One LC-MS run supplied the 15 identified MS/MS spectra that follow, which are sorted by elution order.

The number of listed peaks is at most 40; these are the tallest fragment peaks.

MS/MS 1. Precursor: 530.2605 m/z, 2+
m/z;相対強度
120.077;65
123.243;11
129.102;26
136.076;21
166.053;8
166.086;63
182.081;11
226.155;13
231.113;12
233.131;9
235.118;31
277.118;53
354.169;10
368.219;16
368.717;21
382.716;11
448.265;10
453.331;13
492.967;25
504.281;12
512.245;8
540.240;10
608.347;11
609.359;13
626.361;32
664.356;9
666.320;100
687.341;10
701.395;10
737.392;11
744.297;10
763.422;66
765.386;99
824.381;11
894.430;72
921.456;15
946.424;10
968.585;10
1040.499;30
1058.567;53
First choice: KPNPNDVEF (prob. 0.99)
Marked peaks: y1 (166.086) | b2 (226.155) | y2-H2O (277.118) | b6 (666.320) | a7 (737.392) | b7 (765.386) | b8 (894.430)

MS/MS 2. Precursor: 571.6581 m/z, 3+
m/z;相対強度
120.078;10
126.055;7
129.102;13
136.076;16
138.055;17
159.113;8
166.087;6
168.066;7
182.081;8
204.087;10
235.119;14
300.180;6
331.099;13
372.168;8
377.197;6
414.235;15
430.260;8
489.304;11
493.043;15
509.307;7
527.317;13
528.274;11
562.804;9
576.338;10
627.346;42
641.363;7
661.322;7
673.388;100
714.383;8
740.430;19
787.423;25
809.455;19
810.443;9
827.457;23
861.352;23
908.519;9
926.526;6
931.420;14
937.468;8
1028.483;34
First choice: SPKNTVISVNPSTKLQ (prob. 0.99)
Marked peaks: b8++ (414.235) | y4 (489.304) | int. PSTKL (527.317) | b5 (528.274) | y5 (576.338) | b6 (627.346) | y6 (673.388) | b7 (740.430) | y7 (787.423) | b8-H2O (809.455) | b8-NH3 (810.443) | b8 (827.457) | b9-H2O (908.519) | b9 (926.526)

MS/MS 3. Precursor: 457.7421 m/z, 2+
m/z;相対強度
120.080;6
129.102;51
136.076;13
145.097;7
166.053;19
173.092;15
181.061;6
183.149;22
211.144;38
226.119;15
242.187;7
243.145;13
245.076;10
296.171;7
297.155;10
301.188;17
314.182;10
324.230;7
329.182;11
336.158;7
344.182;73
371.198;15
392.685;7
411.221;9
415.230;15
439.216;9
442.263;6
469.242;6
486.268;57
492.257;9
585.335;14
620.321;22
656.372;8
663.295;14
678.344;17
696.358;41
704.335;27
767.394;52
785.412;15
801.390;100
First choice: LPGLSHQY (prob. 0.85)
Marked peaks: imm. Y (136.076) | a2 (183.149) | b2 (211.144) | y7-NH3++ (392.685) | int. PGLSH (492.257) | y6 (704.335) | y7 (801.390)

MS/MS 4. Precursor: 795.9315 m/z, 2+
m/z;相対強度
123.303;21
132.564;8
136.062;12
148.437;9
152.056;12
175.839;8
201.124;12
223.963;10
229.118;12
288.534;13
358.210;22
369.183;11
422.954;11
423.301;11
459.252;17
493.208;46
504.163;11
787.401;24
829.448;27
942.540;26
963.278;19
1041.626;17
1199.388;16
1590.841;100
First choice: DLGTYVINKQTPNK (prob. 0.90)
Marked peaks: a2 (201.124) | b2 (229.118) | y3 (358.210) | b4-H2O (369.183) | y4 (459.252) | precursor-NH3++ (787.401) | y7 (829.448) | y8 (942.540) | y9 (1041.626)

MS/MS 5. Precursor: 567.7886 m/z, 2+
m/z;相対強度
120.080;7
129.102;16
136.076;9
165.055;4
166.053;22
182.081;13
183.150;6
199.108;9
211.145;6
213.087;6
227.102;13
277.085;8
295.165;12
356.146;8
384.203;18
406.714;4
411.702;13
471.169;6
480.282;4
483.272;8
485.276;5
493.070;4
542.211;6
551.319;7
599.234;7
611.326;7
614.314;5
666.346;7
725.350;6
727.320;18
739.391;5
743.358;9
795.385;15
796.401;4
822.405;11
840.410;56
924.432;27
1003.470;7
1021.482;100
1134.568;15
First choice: IPEEDAGKLY (prob. 0.99)
Marked peaks: imm. Y (136.076) | y1 (182.081) | a2 (183.150) | int. PE-CO (199.108) | b2 (211.145) | int. PE (227.102) | y2 (295.165) | int. PEE (356.146) | b8-H2O++ (411.702) | int. PEED (471.169) | y4 (480.282) | int. PEEDA (542.211) | y5 (551.319) | int. PEEDAG (599.234) | y6 (666.346) | y7 (795.385) | b8-H2O (822.405) | b8 (840.410) | y8 (924.432) | y9-H2O (1003.470) | y9 (1021.482) | precursor (1134.568)
Likely co-fragmented peptide: VFHVQQTEM[+15.9949], charge 2, m/z 567.77; its peaks: y1 (166.053) | b3 (384.203) | b4 (483.272) | b5 (611.326) | b6 (739.391)

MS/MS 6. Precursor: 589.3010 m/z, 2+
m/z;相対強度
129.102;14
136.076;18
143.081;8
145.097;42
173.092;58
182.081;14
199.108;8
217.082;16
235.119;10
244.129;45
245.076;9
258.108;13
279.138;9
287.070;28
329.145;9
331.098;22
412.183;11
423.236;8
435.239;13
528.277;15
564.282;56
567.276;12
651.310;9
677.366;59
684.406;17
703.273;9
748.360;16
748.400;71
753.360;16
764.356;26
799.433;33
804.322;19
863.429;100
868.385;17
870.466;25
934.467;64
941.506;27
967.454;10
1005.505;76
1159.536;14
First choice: TAAADAIERIM[+15.9949] (prob. 0.99)
Marked peaks: int. AA (143.081) | a2 (145.097) | b2 (173.092) | b3 (244.129) | int. AAD (258.108) | y2 (279.138) | int. AAAD (329.145) | b5-H2O (412.183) | y3 (435.239) | y4 (564.282) | y5 (677.366) | y6-CH4SO (684.406) | y6 (748.400) | y7-CH4SO (799.433) | y7 (863.429) | y8-CH4SO (870.466) | y8 (934.467) | y9-CH4SO (941.506) | y9 (1005.505)
Likely co-fragmented peptide: NPVDWKEQY, charge 2, m/z 589.78; its peaks: y1 (182.081) | y4 (567.276) | y5 (753.360) | y6 (868.385) | y7 (967.454)

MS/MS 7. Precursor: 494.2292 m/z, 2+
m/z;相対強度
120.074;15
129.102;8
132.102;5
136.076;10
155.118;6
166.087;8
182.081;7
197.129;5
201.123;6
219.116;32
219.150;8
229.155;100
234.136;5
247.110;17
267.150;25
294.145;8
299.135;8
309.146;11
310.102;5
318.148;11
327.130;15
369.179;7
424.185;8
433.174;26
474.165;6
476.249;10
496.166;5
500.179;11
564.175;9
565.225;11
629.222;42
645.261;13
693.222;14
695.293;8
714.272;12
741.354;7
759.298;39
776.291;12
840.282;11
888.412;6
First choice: M[+15.9949]VADPDNPL (prob. 0.99)
Marked peaks: y1 (132.102) | a2 (219.116) | y2 (229.155) | b2 (247.110) | b3 (318.148) | int. PDN (327.130) | b4-CH4SO (369.179) | int. PDNP (424.185) | b4 (433.174) | b6 (645.261) | b7 (759.298)

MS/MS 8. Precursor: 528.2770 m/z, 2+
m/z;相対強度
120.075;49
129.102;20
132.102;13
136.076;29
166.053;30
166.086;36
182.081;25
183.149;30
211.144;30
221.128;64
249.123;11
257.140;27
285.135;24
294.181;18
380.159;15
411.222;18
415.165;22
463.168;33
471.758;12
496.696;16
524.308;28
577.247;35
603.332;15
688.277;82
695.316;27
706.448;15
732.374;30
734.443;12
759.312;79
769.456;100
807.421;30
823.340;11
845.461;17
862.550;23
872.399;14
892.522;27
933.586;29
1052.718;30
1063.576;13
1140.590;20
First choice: TFEDVAVKF (prob. 0.90)
Marked peaks: y1 (166.086) | a2 (221.128) | b2 (249.123) | y2 (294.181) | y7 (807.421)

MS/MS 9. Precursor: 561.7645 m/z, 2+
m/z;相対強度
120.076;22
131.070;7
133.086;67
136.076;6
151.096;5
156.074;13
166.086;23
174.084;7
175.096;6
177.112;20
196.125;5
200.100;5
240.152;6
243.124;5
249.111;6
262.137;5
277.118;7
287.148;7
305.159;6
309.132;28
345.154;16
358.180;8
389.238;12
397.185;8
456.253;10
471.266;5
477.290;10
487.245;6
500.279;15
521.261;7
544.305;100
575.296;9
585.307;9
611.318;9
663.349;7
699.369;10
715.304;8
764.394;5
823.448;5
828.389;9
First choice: LPM[+15.9949]INQDEF (prob. 0.90)
Marked peaks: y1 (166.086) | y2-H2O (277.118) | b3 (358.180) | b4 (471.266) | b5 (585.307) | b7-CH4SO (764.394) | b7 (828.389)

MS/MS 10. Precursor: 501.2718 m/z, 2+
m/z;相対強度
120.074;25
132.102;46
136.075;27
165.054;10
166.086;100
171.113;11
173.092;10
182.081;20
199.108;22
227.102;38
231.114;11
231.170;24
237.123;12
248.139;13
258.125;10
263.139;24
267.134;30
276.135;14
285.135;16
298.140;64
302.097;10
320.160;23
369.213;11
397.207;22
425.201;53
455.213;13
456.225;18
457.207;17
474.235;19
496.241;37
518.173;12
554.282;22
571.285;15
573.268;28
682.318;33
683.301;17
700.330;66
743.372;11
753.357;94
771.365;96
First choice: QFPTPEAVL (prob. 0.99)
Marked peaks: y1 (132.102) | int. AV (171.113) | int. PT (199.108) | int. PE (227.102) | y2 (231.170) | a2 (248.139) | b2-H2O (258.125) | b2 (276.135) | int. PEA (298.140) | int. PEAV (397.207) | int. PTPE (425.201) | b4-H2O (456.225) | b4-NH3 (457.207) | b4 (474.235) | int. PTPEA (496.241) | b5 (571.285) | b6-H2O (682.318) | b6-NH3 (683.301) | b6 (700.330) | a7 (743.372) | b7-H2O (753.357) | b7 (771.365)

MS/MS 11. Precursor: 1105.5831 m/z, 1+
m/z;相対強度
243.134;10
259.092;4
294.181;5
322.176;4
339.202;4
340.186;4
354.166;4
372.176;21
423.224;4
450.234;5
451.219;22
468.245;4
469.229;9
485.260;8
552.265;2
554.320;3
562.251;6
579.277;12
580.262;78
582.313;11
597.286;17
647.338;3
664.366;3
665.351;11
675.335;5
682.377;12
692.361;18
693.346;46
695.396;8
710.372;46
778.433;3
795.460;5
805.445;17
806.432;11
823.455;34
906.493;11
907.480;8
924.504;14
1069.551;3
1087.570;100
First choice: QPLEEIITY (prob. 0.99)
Marked peaks: int. LE (243.134) | int. EE (259.092) | int. PLE-H2O (322.176) | b3 (339.202) | int. PLE (340.186) | int. LEE-H2O (354.166) | int. LEE (372.176) | b4-H2O (450.234) | b4-NH3 (451.219) | b4 (468.245) | int. PLEE (469.229) | int. LEEI (485.260) | b5-H2O (579.277) | b5-NH3 (580.262) | int. PLEEI (582.313) | b5 (597.286) | a6 (682.377) | b6-H2O (692.361) | b6-NH3 (693.346) | int. PLEEII (695.396) | b6 (710.372) | a7 (795.460) | b7-H2O (805.445) | b7-NH3 (806.432) | b7 (823.455) | b8-H2O (906.493) | b8-NH3 (907.480) | b8 (924.504) | precursor-H2O (1087.570)

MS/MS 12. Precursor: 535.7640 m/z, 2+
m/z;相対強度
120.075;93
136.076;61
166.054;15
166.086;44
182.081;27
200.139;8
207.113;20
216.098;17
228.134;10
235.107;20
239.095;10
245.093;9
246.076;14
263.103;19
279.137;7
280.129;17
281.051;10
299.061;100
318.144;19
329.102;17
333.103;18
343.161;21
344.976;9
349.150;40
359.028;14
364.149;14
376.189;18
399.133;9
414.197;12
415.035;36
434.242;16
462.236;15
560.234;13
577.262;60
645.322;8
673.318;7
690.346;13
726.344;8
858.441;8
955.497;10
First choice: YANIDITNF (prob. 0.99)
Marked peaks: imm. Y (136.076) | y1 (166.086) | a2 (207.113) | b2 (235.107) | y2-NH3 (263.103) | y2 (280.129) | int. NID (343.161) | b3 (349.150) | y3-NH3 (364.149) | int. ANID (414.197) | a4 (434.242) | b4 (462.236) | b5-NH3 (560.234) | b5 (577.262) | b6-NH3 (673.318) | b6 (690.346)

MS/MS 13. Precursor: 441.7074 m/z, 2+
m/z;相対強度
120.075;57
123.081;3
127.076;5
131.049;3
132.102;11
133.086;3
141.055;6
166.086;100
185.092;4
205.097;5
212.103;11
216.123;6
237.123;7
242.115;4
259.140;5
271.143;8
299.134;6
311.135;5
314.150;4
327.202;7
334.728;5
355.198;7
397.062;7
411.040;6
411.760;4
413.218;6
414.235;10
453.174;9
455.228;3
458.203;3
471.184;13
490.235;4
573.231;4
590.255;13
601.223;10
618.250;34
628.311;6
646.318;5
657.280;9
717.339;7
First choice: DPNSGFVF (prob. 0.90)
Marked peaks: y1 (166.086) | a2 (185.092) | int. GF (205.097) | int. PN (212.103) | a3 (299.134) | b5-H2O (453.174) | b5 (471.184) | a6 (590.255) | b6-NH3 (601.223) | b6 (618.250)

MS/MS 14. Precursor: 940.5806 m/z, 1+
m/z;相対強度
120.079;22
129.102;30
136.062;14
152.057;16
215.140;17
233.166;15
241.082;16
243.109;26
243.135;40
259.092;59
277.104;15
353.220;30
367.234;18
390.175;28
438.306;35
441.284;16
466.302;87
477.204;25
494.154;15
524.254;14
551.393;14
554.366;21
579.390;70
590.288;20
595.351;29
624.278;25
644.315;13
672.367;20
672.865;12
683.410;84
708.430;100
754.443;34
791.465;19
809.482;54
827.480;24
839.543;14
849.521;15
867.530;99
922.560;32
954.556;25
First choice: IPGVVIETL (prob. 0.99)
Marked peaks: y2-H2O (215.140) | int. PGVV (353.220) | b4 (367.234) | a5 (438.306) | b5 (466.302) | a6 (551.393) | b6 (579.390) | b7 (708.430) | b8-H2O (791.465) | b8 (809.482) | y8 (827.480) | precursor-H2O (922.560)

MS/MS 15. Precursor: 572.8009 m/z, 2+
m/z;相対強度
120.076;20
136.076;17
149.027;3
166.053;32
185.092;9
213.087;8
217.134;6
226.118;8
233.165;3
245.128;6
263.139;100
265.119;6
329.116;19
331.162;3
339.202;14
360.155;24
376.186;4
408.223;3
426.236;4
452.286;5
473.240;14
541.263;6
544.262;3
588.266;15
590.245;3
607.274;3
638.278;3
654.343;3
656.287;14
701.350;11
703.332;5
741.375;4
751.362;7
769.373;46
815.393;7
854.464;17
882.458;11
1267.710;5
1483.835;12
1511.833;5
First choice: LPQLSDDIPF (prob. 0.99)
Marked peaks: int. PQ (226.118) | y2-H2O (245.128) | y2 (263.139) | b3 (339.202) | int. PQLS (426.236) | b4 (452.286) | y4-H2O (473.240) | int. PQLSD (541.263) | y5-H2O (588.266) | b6 (654.343) | int. PQLSDD (656.287) | a7 (741.375) | b7-H2O (751.362) | b7 (769.373) | a8 (854.464) | b8 (882.458)

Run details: The sample material stems from Homo sapiens. Sample details: strain: C1R.B*35:01; material: B-lymphoblastoid cells; genotype: transfected with HLA-B*35:01; treatment: uninfected; extract: HLA class I peptides immunopurified with W6/32 antibody; fraction: pool 4. Data were acquired on peptides that had not been treated with a protease. Tandem mass spectra were obtained on Q Exactive.